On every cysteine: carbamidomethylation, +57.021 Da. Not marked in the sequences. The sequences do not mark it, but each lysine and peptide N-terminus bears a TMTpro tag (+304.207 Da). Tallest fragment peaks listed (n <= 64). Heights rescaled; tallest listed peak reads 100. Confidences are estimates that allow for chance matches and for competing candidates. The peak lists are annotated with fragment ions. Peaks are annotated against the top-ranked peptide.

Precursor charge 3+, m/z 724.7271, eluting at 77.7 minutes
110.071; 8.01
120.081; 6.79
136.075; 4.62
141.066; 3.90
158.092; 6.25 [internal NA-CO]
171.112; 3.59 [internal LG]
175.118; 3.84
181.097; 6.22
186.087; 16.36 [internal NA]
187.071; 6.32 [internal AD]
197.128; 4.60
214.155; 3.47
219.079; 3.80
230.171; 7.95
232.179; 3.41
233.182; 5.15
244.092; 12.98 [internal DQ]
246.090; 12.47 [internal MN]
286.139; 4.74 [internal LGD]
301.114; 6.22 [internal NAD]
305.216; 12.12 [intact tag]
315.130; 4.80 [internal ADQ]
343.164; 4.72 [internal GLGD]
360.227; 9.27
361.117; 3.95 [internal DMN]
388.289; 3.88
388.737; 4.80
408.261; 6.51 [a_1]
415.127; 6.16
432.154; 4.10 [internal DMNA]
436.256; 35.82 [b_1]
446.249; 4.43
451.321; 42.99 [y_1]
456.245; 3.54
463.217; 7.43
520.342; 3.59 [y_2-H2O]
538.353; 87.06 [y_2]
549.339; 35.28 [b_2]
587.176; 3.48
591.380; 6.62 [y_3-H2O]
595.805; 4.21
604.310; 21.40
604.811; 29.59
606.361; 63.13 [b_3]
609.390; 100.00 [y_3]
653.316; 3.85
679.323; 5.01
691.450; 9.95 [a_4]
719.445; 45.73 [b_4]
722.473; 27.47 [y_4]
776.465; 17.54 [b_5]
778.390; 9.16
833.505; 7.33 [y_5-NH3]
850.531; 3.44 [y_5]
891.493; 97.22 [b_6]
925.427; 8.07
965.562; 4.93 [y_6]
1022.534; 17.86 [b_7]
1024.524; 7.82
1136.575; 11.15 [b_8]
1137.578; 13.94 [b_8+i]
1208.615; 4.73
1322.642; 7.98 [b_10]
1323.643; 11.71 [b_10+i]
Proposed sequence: MLGLGDMNADQLASK (confident)
Precursor mass error: +0.9 ppm | Intensity explained: 79% | Bond coverage: 14 of 14 | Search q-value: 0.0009 | Organism: Homo sapiens

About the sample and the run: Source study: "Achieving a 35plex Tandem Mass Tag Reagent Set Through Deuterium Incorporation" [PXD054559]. Organism of origin: Homo sapiens. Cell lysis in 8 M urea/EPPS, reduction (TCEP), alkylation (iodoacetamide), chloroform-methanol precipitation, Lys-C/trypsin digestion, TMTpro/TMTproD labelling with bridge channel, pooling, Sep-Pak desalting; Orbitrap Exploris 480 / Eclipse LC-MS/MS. Cleavage enzyme: trypsin. The fragmentation method was HCD.